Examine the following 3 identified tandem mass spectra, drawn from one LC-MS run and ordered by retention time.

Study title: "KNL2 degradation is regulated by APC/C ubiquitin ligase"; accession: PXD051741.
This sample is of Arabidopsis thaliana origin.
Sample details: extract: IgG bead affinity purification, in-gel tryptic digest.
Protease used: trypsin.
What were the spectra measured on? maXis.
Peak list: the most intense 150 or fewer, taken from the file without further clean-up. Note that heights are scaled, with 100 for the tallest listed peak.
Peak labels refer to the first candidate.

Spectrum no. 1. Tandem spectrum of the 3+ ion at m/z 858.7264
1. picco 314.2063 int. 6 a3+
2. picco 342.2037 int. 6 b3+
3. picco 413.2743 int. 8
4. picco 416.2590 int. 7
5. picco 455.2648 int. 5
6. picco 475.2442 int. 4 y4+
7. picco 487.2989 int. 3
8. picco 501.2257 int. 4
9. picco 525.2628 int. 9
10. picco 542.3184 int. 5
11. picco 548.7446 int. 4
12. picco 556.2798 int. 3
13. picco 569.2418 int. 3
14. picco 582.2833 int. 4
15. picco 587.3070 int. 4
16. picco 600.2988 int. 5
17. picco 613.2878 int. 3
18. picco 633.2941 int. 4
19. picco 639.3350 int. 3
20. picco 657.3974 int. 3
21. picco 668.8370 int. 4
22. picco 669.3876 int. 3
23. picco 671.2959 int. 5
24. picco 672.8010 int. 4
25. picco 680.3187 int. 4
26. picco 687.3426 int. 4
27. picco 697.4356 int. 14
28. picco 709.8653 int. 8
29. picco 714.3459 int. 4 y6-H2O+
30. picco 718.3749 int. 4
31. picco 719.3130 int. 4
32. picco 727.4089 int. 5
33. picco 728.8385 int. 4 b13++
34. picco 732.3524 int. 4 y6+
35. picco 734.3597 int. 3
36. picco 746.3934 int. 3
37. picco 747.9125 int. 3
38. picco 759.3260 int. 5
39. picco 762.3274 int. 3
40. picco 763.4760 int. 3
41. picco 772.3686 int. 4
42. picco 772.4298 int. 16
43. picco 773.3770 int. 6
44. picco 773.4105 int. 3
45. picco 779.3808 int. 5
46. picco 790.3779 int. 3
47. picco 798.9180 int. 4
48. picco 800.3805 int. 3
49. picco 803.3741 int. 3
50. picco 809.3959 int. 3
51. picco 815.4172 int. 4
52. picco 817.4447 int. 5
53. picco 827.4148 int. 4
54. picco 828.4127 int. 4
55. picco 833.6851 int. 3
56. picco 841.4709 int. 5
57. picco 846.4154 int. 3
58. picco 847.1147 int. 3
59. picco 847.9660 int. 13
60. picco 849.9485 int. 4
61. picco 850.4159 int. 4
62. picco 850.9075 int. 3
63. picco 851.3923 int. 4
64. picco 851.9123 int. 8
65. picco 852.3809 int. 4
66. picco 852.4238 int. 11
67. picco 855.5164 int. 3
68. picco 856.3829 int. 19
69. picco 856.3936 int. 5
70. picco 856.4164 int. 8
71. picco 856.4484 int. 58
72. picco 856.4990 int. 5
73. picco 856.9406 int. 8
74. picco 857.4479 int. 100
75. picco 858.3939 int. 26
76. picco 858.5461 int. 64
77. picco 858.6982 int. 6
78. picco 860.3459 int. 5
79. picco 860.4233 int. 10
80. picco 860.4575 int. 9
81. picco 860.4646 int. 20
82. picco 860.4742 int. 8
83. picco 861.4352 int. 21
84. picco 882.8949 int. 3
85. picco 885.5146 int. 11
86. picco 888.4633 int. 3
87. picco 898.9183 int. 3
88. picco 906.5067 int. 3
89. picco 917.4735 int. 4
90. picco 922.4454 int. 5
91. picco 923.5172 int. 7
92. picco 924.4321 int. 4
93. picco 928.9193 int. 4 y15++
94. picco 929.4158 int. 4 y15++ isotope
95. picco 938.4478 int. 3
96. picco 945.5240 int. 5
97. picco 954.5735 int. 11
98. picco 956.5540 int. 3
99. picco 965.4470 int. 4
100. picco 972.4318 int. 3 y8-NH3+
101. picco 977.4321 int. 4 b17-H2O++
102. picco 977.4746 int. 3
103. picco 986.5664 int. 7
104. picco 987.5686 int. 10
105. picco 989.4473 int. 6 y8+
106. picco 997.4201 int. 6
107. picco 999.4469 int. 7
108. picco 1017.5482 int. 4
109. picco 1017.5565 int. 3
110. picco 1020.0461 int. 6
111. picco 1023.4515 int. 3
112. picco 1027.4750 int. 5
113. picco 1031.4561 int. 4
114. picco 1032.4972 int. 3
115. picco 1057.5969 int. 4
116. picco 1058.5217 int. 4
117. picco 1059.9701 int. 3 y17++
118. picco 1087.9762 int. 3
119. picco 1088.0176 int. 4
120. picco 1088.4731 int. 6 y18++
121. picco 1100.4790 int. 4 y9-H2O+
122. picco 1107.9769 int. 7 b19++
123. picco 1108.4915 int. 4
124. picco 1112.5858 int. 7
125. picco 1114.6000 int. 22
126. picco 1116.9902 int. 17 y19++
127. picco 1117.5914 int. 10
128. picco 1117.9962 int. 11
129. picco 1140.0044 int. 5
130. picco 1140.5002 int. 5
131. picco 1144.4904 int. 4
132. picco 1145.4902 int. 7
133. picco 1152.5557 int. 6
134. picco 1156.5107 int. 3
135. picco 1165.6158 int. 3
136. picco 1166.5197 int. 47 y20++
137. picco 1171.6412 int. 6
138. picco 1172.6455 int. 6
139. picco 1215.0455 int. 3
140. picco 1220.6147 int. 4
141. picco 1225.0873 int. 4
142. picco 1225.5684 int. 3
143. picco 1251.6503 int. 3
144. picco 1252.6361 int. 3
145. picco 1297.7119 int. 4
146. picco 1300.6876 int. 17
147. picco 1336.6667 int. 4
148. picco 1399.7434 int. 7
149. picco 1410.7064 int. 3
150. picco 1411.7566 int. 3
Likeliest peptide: LEVGGFDVHMEEIEQEEQDVNK [fairly high]
Mods: none
Likely interfering peptide: TGGLGDVC(cam)GSLPIALAGR/2 at m/z 857.45, with 416.2590 y4+ | 487.2989 y5+ | 501.2257 b6+ | 600.2988 b7+ | 697.4356 y7+ | 954.5735 y10+ | 1114.6000 y11+

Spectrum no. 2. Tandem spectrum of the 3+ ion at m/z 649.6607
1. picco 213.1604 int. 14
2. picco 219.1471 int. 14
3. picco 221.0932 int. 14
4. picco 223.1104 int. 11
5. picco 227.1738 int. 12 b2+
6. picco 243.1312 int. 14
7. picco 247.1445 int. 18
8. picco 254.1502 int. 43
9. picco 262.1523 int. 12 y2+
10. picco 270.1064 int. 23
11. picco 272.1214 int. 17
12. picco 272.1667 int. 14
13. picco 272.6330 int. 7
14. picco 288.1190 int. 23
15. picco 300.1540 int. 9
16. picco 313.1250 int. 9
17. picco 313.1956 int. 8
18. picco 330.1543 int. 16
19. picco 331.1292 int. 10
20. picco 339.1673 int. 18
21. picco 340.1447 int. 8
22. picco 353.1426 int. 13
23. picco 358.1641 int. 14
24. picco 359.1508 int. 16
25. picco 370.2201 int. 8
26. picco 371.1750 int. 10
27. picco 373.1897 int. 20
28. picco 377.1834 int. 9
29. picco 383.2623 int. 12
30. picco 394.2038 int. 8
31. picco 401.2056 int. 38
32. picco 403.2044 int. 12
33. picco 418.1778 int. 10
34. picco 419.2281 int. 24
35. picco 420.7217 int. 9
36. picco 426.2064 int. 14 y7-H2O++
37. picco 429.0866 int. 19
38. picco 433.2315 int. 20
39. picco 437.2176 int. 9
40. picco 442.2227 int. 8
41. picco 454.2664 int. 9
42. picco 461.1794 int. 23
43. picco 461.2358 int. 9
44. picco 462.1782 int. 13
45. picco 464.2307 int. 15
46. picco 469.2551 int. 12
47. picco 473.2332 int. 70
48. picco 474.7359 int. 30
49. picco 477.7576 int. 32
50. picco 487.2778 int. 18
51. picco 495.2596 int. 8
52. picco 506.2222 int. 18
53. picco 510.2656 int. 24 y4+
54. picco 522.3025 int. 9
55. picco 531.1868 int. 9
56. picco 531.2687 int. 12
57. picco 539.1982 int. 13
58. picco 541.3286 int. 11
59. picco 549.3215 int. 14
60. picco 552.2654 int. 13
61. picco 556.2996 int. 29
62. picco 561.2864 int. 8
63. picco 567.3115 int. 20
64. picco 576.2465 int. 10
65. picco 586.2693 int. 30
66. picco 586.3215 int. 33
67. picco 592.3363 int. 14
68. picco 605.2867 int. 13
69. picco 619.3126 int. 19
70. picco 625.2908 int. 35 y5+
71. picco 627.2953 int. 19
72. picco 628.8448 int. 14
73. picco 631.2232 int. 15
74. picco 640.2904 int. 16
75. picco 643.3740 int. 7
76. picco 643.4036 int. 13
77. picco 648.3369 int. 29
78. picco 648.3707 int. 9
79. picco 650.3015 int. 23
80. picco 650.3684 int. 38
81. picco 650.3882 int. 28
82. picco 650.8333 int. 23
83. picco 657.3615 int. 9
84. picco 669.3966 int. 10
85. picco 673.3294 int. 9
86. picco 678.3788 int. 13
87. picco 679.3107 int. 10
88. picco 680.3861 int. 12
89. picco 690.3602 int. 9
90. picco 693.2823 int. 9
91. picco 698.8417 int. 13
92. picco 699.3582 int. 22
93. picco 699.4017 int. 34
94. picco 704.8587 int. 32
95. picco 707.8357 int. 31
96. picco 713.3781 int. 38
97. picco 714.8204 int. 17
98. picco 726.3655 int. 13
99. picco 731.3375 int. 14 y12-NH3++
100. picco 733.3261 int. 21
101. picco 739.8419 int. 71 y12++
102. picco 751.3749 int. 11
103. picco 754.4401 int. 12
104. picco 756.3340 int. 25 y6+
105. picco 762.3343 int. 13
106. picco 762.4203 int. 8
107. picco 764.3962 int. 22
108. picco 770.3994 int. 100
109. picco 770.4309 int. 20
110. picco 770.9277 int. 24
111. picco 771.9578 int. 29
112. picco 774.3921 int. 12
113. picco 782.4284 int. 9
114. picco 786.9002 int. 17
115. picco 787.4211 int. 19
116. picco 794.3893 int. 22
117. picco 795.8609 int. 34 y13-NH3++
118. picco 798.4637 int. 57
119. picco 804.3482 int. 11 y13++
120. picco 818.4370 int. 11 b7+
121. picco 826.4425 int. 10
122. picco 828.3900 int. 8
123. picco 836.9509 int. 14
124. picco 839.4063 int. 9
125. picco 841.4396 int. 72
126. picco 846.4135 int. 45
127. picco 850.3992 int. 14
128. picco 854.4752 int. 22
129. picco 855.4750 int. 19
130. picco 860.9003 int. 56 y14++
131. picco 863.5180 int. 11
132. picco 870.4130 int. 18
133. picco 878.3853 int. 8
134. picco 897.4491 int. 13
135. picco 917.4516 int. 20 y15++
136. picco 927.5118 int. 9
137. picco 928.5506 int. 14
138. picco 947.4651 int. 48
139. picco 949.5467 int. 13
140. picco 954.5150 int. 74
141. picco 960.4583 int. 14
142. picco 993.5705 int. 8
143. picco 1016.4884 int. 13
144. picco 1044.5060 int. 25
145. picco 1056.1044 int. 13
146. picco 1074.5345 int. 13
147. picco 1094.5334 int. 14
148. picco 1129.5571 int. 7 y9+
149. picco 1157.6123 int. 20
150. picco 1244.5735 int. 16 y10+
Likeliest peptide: LLLEPHDLM(ox)LMDFTSR [fairly high]
Mods: oxidation on M9

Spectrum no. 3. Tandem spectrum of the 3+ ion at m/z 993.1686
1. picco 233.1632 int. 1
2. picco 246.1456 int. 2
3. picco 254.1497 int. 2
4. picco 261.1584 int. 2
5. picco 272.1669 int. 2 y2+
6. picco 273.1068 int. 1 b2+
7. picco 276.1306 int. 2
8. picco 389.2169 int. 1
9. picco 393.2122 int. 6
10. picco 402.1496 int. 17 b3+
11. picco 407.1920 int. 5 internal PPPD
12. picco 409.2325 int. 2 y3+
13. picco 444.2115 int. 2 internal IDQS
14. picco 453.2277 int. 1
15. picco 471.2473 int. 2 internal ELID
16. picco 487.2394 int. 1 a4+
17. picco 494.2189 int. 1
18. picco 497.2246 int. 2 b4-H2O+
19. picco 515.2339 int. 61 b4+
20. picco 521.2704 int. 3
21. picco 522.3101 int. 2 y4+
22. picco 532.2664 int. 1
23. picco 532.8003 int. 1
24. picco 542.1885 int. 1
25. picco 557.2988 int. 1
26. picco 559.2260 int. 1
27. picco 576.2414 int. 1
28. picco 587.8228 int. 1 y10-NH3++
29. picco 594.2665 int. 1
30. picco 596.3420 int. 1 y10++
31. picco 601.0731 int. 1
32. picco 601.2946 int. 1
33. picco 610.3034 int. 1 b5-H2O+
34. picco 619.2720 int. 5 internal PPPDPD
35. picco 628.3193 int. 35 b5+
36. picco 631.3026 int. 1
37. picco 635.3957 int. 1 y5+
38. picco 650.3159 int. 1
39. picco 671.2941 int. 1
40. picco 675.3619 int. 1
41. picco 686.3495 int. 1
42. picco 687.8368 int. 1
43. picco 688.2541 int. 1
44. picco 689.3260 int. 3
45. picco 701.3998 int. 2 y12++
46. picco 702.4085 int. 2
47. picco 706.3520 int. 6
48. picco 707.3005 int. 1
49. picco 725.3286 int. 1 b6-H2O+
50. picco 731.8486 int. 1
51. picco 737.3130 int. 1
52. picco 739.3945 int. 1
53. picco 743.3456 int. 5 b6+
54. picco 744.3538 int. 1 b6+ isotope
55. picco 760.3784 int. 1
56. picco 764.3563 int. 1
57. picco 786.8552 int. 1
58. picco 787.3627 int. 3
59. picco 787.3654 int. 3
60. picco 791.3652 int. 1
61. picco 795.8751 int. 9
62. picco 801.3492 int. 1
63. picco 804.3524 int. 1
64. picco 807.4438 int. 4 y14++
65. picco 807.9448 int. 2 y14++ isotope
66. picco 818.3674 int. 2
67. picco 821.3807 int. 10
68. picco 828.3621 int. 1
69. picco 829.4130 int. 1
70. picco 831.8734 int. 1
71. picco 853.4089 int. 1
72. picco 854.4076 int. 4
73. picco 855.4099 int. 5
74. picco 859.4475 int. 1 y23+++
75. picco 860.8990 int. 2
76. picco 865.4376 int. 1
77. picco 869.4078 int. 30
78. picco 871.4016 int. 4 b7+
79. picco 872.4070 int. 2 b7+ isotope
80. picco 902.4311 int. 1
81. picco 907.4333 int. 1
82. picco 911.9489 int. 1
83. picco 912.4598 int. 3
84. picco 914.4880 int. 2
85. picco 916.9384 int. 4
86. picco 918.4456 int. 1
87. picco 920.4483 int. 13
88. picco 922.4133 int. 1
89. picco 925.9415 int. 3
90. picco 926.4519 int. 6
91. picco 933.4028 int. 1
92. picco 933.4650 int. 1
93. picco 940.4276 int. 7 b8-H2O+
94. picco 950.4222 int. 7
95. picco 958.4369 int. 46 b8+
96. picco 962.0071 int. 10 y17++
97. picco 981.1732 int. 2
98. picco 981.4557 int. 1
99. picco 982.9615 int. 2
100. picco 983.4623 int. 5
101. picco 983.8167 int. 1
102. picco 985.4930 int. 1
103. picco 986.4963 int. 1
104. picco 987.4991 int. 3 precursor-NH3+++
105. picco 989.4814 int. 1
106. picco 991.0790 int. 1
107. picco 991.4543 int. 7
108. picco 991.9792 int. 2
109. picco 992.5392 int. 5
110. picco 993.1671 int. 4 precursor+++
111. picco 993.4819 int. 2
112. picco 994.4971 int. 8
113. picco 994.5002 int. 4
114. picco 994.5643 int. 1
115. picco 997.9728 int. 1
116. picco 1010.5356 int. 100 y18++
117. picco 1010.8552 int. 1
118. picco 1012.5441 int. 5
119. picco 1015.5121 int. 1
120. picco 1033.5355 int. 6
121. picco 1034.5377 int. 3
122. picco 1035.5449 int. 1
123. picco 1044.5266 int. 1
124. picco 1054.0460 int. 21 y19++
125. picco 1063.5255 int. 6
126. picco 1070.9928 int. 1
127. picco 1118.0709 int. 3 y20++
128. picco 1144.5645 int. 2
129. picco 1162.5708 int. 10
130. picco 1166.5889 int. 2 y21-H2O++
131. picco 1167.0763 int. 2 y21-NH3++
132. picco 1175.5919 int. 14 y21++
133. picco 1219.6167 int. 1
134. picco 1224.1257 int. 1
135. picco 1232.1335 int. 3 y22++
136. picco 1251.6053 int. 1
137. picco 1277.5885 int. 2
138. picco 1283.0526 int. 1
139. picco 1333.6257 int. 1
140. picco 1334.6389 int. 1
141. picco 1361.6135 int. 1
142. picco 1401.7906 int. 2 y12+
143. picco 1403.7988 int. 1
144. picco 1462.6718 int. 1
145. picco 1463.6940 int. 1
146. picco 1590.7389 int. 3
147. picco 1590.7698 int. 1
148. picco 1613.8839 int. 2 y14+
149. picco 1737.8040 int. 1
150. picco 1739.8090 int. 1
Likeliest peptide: (ac)-TEELIDQSPPPDPDPIQNSNLIIHPR [high]
Mods: acetylation on the N-terminus